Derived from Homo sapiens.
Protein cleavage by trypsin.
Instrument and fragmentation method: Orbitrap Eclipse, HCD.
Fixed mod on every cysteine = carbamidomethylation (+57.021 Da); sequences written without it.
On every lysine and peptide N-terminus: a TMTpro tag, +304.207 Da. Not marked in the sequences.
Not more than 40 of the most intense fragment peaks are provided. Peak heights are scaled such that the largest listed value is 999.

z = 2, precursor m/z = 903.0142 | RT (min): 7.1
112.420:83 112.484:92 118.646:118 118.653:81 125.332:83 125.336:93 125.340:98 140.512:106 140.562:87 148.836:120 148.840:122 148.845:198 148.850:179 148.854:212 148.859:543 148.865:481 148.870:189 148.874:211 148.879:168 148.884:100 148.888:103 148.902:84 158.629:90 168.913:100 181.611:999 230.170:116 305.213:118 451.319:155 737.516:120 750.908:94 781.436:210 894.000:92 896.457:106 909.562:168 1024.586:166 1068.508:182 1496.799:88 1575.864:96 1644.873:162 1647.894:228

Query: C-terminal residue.
Lysine (K)

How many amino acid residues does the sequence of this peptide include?
9 residues in total.

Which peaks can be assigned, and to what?
451.319 [y1 +K] | 781.436 [y5] | 896.457 [y6 +D] | 1068.508 [y8 +GD] | 737.516 [b1 +K] | 909.562 [b3 +GD] | 1024.586 [b4 +D] | 894.000 [p-18^2] | 305.213 [intact tag]

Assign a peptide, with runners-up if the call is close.
KGDDGSGEK
Confidence: confident, 98%

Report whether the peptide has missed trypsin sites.
1, C-terminal to K1.